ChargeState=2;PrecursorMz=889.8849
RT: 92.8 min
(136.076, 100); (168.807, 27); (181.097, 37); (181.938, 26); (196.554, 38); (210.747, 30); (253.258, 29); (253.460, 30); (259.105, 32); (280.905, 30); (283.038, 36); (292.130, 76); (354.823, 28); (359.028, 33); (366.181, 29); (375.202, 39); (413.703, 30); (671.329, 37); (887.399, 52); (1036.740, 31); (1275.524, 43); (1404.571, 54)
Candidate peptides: {"VFQEC(+57.02)NNESFWYR": 0.90}
Formula: C80H107N21O24S
Calculated monoisotopic mass: 1777.7519 Da
Mass error: +1.9 ppm
Matched intensity: 37%
Cleavages seen: 4 of 12
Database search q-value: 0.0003
Annotated peaks:
Y immonium 136.076
y10 1404.571
y6 887.399
y9 1275.524
b3 375.202
y4 671.329

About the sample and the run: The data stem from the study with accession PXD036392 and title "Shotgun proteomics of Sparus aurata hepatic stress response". Source species: Sparus aurata. The sample: material: liver; trial: net handling; time: 45 days. Digested with trypsin. Source instrument: Q Exactive.